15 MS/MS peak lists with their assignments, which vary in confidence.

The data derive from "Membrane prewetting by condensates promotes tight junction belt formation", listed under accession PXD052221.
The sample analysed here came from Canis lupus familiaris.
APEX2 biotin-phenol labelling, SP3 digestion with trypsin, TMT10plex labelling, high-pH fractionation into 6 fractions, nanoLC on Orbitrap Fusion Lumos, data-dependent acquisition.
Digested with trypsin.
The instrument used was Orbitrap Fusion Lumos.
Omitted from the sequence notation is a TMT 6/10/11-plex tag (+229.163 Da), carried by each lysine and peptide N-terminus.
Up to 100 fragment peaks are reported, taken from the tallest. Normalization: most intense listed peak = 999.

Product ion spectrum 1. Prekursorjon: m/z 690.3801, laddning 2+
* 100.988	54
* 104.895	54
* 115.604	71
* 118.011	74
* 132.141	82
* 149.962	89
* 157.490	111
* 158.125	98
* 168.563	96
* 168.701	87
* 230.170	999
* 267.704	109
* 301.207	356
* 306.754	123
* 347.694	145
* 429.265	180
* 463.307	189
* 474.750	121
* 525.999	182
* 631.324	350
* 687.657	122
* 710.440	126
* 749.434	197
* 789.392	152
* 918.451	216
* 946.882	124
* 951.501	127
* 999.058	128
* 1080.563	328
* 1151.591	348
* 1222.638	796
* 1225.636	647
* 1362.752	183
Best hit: AQSDSAQSK
Posterior probability: 75%
Other possibilities: -
Assigned peaks: 463.307 y2, 749.434 y5, 951.501 y7, 301.207 b1, 429.265 b2, 631.324 b4, 789.392 b6, 230.170 intact tag

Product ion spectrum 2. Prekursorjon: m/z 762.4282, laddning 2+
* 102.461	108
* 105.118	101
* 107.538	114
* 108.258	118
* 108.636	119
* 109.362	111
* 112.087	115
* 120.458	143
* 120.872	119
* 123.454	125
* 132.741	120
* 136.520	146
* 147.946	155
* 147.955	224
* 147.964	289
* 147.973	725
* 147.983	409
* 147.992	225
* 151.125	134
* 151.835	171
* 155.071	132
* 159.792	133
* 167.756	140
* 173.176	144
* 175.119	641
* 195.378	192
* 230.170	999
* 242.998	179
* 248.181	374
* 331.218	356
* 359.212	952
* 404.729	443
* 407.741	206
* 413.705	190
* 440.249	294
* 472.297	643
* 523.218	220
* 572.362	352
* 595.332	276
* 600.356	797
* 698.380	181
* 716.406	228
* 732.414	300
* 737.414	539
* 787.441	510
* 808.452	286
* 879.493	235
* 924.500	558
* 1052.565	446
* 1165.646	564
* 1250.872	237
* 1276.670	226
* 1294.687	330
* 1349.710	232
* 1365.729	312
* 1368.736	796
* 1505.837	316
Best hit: ELQHAALGGTAAR
Posterior probability: 98%
Other possibilities: -
Theoretical neutral mass: 1522.8419 Da
Precursor error: -0.0 ppm
Bonds covered: 7 of 12
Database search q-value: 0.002
Assigned peaks: 175.119 y1, 716.406 y8, 787.441 y9, 924.500 y10, 1052.565 y11, 1165.646 y12, 359.212 b1, 472.297 b2, 600.356 b3, 737.414 b4, 808.452 b5, 879.493 b6, 440.249 b6^2, 595.332 b10-18^2, 331.218 a1, 572.362 a3, 112.087 imm R-17, 230.170 intact tag

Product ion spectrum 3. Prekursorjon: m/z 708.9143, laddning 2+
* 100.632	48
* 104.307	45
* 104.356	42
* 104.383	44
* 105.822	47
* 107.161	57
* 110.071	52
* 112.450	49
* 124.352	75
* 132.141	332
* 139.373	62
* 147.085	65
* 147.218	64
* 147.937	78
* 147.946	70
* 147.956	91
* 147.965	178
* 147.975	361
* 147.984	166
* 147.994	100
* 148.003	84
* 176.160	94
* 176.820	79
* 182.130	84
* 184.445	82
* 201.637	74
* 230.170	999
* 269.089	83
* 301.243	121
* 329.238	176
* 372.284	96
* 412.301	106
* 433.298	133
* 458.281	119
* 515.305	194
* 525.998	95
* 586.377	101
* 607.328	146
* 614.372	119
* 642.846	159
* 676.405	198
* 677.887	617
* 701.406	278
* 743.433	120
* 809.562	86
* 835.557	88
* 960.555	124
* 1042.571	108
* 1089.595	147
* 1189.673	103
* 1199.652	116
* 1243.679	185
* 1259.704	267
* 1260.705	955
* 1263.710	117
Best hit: VEGVQNQGK
Posterior probability: 60%
Other possibilities: -
Assigned peaks: 433.298 y2, 329.238 b1, 458.281 b2, 515.305 b3, 614.372 b4, 301.243 a1, 586.377 a4, 230.170 intact tag

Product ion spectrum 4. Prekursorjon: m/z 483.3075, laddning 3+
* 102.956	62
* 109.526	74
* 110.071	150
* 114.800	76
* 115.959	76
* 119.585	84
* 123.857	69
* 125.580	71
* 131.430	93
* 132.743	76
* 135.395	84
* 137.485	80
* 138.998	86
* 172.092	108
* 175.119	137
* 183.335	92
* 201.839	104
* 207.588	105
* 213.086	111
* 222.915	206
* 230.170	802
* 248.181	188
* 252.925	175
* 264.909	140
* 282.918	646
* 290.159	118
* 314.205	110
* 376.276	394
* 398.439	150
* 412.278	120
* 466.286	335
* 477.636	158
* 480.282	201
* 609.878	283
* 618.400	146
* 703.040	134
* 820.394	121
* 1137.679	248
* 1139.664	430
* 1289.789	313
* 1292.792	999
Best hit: no confident match

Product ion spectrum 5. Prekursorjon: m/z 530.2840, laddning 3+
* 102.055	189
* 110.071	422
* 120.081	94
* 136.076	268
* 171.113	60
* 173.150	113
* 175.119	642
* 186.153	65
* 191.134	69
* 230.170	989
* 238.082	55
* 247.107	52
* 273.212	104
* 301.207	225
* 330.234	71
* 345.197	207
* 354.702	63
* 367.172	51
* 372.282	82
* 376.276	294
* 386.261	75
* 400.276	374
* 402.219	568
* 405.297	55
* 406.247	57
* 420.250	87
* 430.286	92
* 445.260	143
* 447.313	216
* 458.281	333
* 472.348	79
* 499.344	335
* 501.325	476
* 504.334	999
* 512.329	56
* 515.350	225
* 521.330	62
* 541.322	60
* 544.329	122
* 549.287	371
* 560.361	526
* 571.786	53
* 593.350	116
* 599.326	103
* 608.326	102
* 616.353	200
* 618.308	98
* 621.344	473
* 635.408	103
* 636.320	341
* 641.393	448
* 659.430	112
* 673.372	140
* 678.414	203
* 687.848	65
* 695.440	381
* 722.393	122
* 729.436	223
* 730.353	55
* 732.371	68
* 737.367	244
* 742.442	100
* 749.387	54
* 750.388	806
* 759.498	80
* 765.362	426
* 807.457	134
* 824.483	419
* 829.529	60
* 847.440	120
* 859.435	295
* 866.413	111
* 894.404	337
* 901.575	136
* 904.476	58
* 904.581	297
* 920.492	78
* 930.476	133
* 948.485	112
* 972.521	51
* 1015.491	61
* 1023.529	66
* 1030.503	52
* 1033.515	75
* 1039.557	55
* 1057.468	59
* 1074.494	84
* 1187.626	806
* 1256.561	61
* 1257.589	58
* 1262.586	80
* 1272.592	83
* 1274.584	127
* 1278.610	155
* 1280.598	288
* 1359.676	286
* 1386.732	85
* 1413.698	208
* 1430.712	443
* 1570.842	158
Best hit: GDFSEEYKR
Posterior probability: 95%
Other possibilities: -
Theoretical neutral mass: 1587.8299 Da
Precursor error: +0.2 ppm
Bonds covered: 7 of 8
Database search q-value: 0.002
Assigned peaks: 175.119 y1, 695.440 y3, 824.483 y4, 1187.626 y7, 402.219 b2, 549.287 b3, 636.320 b4, 765.362 b5, 894.404 b6, 1057.468 b7, 515.350 y2-17, 678.414 y3-17, 807.457 y4-17, 1023.529 y6-17, 618.308 b4-18, 608.326 a4, 737.367 a5, 866.413 a6, 102.055 imm E, 120.081 imm F, 136.076 imm Y, 230.170 intact tag

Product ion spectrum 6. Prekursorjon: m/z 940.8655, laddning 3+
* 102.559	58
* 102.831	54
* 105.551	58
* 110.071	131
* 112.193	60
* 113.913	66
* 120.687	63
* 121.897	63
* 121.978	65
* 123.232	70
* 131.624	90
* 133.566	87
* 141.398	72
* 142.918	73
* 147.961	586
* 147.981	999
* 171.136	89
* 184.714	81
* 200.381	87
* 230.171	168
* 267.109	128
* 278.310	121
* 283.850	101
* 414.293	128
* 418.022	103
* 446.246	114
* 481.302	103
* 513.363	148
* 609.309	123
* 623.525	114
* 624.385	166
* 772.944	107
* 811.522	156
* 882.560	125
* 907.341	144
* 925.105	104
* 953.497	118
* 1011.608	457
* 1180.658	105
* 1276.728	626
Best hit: ALVNLAAEPGLHEPLLEAEPALPAR
Posterior probability: 90%
Other possibilities: -
Theoretical neutral mass: 2819.5748 Da
Precursor error: -0.1 ppm
Bonds covered: 8 of 24
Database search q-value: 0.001
Assigned peaks: 624.385 y6, 953.497 y9, 1276.728 y12, 414.293 b2, 513.363 b3, 811.522 b6, 882.560 b7, 1011.608 b8, 772.944 b13^2, 110.071 imm H, 230.171 intact tag

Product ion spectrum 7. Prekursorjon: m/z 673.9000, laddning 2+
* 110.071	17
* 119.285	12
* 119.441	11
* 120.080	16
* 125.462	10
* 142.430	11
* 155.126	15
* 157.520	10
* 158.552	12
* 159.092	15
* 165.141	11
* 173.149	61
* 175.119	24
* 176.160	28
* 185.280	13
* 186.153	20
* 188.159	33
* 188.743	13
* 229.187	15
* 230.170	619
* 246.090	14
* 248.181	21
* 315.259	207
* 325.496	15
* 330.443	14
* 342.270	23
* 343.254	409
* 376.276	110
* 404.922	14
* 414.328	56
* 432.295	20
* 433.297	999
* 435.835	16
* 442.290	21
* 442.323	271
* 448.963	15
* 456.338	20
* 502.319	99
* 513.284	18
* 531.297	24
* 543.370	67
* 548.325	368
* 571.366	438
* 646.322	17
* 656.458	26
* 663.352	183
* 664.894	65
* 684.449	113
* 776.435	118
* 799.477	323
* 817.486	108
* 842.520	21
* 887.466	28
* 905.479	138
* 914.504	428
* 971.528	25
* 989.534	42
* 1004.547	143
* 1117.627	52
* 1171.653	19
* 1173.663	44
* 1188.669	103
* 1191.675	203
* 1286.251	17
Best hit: IYHRDGK
Posterior probability: 25%
Other possibilities: -
Assigned peaks: 376.276 y1, 433.297 y2, 548.325 y3, 1004.547 y6, 343.254 b1, 799.477 b4, 914.504 b5, 971.528 b6, 531.297 y3-17, 315.259 a1, 664.894 p-18^2, 110.071 imm H, 230.170 intact tag

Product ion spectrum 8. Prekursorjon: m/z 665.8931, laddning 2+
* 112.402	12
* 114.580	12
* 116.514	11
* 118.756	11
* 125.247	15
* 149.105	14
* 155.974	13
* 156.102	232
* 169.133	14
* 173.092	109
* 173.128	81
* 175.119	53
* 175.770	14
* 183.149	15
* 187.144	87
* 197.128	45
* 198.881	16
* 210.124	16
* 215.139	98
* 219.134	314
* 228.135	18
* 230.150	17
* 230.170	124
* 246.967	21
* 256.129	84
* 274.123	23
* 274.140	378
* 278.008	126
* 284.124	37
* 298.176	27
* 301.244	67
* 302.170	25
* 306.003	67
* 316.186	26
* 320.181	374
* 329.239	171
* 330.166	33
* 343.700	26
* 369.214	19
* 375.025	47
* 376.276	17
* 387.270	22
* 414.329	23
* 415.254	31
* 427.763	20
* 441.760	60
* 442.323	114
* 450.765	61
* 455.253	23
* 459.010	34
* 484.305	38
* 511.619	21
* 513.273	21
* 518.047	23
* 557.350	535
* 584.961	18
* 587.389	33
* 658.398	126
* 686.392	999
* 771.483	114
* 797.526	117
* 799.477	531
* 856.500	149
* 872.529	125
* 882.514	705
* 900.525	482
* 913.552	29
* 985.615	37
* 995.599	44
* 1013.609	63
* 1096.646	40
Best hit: unidentified

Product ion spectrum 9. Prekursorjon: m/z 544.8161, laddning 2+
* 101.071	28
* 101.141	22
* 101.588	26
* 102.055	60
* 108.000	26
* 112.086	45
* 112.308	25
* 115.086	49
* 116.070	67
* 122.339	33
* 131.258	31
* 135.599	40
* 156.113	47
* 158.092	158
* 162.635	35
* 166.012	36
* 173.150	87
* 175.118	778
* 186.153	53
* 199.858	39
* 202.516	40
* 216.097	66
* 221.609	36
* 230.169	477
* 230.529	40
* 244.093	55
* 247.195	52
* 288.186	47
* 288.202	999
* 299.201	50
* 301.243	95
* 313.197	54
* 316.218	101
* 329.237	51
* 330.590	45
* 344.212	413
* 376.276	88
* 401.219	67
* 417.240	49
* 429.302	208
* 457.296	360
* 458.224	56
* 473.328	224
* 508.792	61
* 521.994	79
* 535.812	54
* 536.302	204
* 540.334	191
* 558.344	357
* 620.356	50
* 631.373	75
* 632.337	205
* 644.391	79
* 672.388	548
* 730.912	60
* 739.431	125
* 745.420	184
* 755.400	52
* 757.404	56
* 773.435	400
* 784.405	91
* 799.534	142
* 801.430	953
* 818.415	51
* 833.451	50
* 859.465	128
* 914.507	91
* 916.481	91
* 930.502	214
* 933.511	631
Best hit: NITNELR
Posterior probability: 80%
Other possibilities: -
Assigned peaks: 175.118 y1, 288.202 y2, 417.240 y3, 632.337 y5, 745.420 y6, 344.212 b1, 457.296 b2, 558.344 b3, 672.388 b4, 801.430 b5, 914.507 b6, 158.092 y1-17, 540.334 b3-18, 784.405 b5-17, 316.218 a1, 429.302 a2, 644.391 a4, 773.435 a5, 535.812 p-18^2, 536.302 p-17^2, 216.097 int. TN, 244.093 int. NE, 458.224 int. ITNE, 102.055 imm E, 112.086 imm R-17, 230.169 intact tag

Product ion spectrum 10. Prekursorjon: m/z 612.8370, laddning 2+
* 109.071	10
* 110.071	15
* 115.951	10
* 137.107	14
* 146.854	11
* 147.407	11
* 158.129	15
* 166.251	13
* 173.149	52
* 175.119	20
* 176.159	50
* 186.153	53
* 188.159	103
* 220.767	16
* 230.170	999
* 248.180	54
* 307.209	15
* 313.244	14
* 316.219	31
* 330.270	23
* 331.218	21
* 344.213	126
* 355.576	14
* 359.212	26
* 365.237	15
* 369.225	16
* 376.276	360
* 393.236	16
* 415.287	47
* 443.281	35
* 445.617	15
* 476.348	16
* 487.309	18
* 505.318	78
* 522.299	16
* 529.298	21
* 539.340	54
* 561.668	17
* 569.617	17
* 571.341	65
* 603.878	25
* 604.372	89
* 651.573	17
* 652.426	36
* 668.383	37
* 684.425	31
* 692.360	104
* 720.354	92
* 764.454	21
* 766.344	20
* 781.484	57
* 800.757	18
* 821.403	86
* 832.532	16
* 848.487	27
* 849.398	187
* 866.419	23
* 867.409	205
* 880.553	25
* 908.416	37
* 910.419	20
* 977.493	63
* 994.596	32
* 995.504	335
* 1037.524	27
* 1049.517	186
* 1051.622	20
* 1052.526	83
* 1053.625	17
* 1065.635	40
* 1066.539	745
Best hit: unknown

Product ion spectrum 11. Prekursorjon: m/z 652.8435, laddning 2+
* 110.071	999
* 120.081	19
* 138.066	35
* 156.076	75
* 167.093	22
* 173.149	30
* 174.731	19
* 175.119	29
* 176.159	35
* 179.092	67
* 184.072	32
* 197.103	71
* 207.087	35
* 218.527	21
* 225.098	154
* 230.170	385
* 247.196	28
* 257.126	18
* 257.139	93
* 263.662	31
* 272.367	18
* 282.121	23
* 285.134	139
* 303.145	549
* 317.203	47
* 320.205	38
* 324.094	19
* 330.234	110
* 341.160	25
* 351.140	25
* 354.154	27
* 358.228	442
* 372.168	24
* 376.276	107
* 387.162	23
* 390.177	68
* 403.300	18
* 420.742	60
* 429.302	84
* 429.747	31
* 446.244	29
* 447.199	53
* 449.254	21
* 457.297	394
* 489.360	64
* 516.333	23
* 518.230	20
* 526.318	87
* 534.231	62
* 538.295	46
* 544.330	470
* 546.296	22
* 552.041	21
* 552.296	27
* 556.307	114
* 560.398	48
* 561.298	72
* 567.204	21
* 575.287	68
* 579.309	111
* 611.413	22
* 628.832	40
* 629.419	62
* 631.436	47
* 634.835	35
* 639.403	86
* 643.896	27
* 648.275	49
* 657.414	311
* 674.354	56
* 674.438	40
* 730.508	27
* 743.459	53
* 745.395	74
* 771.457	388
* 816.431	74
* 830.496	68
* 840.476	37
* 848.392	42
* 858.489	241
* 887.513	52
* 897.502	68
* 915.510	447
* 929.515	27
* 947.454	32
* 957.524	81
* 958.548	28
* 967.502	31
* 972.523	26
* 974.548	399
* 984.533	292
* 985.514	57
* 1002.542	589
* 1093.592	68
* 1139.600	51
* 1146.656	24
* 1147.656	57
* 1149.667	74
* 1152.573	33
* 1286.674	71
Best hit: no reliable match

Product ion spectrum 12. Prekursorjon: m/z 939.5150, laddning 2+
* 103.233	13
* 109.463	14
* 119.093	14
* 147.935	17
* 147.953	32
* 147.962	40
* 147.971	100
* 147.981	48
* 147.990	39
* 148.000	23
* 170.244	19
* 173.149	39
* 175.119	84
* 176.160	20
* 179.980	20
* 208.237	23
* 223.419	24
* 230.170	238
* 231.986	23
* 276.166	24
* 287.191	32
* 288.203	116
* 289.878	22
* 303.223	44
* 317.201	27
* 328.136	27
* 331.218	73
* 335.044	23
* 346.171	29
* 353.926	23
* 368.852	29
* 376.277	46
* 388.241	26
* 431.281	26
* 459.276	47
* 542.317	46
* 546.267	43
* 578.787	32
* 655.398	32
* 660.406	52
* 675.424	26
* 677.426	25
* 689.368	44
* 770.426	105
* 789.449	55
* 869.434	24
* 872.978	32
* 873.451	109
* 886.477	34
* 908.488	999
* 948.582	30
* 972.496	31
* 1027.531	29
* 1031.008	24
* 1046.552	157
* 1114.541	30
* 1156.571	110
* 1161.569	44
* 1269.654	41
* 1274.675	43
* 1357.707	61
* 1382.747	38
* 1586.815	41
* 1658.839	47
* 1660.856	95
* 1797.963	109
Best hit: no reliable match

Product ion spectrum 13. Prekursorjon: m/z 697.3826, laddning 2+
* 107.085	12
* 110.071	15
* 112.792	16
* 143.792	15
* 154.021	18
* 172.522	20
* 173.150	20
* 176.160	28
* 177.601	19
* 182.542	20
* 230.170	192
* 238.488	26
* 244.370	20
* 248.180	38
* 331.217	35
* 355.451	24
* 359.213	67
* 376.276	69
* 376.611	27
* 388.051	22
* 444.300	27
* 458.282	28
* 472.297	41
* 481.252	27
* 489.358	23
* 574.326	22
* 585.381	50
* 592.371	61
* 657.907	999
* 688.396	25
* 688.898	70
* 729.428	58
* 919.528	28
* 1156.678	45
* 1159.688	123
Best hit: none found

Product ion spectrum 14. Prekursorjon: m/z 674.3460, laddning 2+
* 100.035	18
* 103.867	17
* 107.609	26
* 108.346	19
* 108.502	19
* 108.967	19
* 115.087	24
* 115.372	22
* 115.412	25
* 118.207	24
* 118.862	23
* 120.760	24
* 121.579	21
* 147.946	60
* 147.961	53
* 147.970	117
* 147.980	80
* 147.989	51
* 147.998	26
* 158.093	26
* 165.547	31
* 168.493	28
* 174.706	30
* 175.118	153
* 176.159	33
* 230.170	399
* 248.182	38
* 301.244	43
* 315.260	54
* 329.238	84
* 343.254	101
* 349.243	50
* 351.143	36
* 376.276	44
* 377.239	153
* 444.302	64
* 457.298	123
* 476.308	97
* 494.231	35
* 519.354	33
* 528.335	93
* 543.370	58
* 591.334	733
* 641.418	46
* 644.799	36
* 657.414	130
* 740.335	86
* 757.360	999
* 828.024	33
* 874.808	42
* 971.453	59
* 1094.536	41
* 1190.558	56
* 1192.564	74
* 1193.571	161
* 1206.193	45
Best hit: no peptide assigned

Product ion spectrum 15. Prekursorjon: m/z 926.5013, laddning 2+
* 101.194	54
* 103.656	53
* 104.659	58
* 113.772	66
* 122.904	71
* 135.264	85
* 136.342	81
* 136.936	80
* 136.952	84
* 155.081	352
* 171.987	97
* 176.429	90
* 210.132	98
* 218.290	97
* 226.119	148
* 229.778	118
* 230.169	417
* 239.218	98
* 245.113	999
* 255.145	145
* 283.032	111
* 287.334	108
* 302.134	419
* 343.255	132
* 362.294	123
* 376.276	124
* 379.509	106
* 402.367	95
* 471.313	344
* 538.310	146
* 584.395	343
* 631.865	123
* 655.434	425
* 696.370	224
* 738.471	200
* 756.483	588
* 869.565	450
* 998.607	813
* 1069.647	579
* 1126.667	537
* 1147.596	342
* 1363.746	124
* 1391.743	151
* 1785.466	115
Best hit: LQLATLEAGPGAAGAGPE
Posterior probability: 99%
Other possibilities: -
Theoretical neutral mass: 1850.9941 Da
Precursor error: -3.3 ppm
Bonds covered: 11 of 17
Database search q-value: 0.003
Protein: Transmembrane protein 238 (TMEM238, A0A8C0LTJ6)
Assigned peaks: 245.113 y2, 302.134 y3, 343.255 b1, 471.313 b2, 584.395 b3, 655.434 b4, 756.483 b5, 869.565 b6, 998.607 b7, 1069.647 b8, 1126.667 b9, 738.471 b5-18, 155.081 int. GP, 226.119 int. AGP, 230.169 intact tag